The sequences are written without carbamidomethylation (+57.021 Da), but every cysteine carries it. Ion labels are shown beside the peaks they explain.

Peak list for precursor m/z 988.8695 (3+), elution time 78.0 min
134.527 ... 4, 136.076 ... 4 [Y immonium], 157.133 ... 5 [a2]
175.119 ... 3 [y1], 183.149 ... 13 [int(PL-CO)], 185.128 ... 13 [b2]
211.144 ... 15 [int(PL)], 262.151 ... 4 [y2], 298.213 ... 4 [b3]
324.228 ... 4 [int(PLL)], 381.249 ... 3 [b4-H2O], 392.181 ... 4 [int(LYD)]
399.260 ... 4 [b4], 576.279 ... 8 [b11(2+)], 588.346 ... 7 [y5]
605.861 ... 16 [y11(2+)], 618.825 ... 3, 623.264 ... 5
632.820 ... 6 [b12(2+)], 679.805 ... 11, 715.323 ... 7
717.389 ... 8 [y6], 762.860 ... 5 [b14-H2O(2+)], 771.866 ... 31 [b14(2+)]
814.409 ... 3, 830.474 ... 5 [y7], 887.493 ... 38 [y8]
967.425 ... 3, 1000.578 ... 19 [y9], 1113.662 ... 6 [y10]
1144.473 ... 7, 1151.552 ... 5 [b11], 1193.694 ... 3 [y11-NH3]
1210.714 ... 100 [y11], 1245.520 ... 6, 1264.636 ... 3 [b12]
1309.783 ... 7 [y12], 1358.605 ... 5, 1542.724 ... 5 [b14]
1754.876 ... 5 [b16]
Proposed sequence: IALTGQM[Oxidation]HGPELYDIVPLLGLENVLSR [99%]
PTMs: oxidation on M7
Elemental formula: C133H218N34O40S
Monoisotopic mass: 2963.5790 Da
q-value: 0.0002
Observed mass: 2963.587 Da

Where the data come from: The peptides result from digestion with trypsin. Peptides were fragmented with HCD and the spectra were recorded on Orbitrap Exploris 480.